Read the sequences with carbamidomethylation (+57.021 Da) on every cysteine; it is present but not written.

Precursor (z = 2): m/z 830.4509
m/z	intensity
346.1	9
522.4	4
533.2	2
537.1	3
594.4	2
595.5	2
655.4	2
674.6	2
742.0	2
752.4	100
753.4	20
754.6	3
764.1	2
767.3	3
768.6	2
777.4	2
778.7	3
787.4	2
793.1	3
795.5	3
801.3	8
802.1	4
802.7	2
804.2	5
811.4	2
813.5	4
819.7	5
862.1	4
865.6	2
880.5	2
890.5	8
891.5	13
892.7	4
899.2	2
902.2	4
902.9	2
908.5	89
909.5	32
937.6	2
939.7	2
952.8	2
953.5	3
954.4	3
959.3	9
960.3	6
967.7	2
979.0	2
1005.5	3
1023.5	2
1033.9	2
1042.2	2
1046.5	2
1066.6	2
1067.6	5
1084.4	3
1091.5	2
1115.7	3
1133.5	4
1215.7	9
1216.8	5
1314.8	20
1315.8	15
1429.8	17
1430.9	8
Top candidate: LIAGPAANSLPPIVDPD
Match probability: 99%
Mods: none
Molecular formula: C75H122N18O24
Theoretical neutral mass: 1658.8879 Da
Precursor mass error: -0.4 ppm
Intensity explained: 73%
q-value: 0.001
Source protein: Histone acetyltransferase p300 (EP300, Q09472)
Protein positions: 1600-1616
Species: Homo sapiens
Measured neutral mass: 1658.887 Da
Termini: one end was not made by the enzyme
Matched peaks: y3 at 346.1 | b7 at 594.4 | y6 at 655.4 | y7 at 752.4 | y7 iso1 at 753.4 | b9-H2O at 777.4 | b9 at 795.5 | y8 at 865.6 | a10 at 880.5 | b10-H2O at 890.5 | b10-NH3 at 891.5 | b10-NH3 iso1 at 892.7 | b10 at 908.5 | b10 iso1 at 909.5 | b11 at 1005.5 | y10 at 1066.6 | b13 at 1215.7 | b13 iso1 at 1216.8 | b14 at 1314.8 | b14 iso1 at 1315.8 | b15 at 1429.8 | b15 iso1 at 1430.9

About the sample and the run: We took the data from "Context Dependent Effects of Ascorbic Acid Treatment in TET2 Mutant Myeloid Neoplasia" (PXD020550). Sample species: Homo sapiens. Proteins were cut into peptides with trypsin. MS instrument: LTQ Orbitrap Elite | fragmentation: CID. Low-resolution MS/MS; allow 0.5 m/z on fragment masses.